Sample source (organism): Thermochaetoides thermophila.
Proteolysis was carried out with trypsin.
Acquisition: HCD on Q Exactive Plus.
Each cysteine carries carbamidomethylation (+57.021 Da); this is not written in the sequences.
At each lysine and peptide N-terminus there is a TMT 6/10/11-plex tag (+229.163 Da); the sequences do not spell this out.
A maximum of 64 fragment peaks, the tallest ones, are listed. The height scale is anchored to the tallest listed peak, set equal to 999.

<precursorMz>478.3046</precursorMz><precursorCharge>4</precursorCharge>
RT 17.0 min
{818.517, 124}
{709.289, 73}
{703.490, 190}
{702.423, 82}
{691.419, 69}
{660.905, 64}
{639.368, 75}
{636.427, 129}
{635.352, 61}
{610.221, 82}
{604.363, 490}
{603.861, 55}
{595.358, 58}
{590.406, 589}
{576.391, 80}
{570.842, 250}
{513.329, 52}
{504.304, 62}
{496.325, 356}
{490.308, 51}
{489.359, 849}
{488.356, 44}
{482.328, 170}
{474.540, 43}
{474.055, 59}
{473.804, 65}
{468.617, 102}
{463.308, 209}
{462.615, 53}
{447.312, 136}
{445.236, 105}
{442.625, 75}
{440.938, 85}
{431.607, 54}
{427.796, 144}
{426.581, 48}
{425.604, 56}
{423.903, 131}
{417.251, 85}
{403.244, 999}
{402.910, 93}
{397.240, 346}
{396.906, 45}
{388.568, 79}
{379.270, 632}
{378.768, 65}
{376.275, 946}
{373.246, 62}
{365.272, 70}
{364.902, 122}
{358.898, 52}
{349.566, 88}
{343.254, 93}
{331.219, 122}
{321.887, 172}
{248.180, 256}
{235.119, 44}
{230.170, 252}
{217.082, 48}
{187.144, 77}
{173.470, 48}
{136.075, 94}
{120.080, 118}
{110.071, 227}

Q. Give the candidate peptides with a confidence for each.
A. LGKPHTDLTLK
ID confidence: 99%

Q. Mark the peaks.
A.
  110.07 immonium H
  217.08 int TD
  230.17 intact tag
  235.12 int PH
  331.22 b5³⁺
  343.25 b1
  364.90 b6³⁺
  376.28 y1
  379.27 b3²⁺
  403.24 b7³⁺
  427.80 b4²⁺
  440.94 b8³⁺
  473.80 precursor-H2O⁴⁺
  474.06 precursor-H2O⁴⁺ M+1
  489.36 y2
  496.33 b5²⁺
  590.41 y3
  595.36 b7-H2O²⁺
  604.36 b7²⁺
  660.91 b8²⁺
  702.42 b9-H2O²⁺
  703.49 y4
  818.52 y5

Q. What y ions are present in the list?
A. y1, y2, y3, y4 and y5.

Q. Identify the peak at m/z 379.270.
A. The ion b3²⁺ accounts for m/z 379.270: the first 3 residues (LGK), charge 2+.

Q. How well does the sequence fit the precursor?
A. Theoretical m/z = 478.3065, thus error = -4.0 ppm.